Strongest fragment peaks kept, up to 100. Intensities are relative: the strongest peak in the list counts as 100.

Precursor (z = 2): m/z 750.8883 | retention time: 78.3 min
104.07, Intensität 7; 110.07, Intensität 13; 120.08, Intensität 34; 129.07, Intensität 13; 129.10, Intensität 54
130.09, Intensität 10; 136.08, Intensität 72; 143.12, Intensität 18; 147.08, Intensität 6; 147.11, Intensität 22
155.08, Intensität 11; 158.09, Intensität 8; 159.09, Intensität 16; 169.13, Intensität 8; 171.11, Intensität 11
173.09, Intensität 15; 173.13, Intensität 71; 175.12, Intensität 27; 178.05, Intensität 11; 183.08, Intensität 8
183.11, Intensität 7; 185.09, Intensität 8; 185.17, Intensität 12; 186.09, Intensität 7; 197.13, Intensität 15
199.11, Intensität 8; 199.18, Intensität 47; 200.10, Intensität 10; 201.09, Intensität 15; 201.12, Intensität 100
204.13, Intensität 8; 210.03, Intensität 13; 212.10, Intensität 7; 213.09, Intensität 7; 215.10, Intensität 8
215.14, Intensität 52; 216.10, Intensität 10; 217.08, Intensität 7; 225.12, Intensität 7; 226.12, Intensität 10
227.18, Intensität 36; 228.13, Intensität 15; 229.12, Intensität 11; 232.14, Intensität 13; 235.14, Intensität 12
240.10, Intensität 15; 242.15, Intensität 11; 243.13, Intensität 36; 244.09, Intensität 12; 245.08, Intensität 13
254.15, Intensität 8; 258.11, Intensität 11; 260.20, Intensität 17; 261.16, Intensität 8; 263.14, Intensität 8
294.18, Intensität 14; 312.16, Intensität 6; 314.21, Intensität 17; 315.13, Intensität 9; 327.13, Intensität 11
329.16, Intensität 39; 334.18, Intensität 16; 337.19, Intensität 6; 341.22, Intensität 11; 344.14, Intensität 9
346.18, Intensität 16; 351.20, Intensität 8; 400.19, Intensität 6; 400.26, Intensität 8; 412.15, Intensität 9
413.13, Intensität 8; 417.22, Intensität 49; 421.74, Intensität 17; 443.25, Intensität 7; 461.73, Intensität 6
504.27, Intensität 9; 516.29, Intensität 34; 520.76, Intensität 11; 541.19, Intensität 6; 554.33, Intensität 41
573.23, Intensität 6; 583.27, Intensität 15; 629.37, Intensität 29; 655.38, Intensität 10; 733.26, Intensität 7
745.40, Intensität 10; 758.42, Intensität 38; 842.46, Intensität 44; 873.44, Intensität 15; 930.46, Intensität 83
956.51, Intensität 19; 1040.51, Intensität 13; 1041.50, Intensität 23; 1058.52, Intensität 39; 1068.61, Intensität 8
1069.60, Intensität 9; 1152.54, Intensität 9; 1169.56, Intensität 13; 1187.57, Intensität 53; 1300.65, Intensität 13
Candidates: {"SLIEQGDELVANGR": "50%", "SLIEQGDEIVANGR": "50%"}
Fragment ions, assuming the first:
y1: 175.12
y2: 232.14
y3: 346.18
y4: 417.22
y5: 516.29
y6: 629.37
y7: 758.42
y8: 873.44
y9: 930.46
y10: 1058.52
y11: 1187.57
y12: 1300.65
b2: 201.12
b3: 314.21
b4: 443.25
y1-NH3: 158.09
y3-NH3: 329.16
y4-NH3: 400.19
y10-H2O: 1040.51
y10-NH3: 1041.50
y10-H2O++: 520.76
y11-H2O: 1169.56
b2-H2O: 183.11
a2: 173.13
internal EQG: 315.13

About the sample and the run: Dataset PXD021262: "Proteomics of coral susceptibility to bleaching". Recorded for this sample: organism: Montipora capitata; material: coral tissue and skeletal matrix. The digest was prepared with trypsin. MS instrument: Q Exactive | fragmentation: HCD.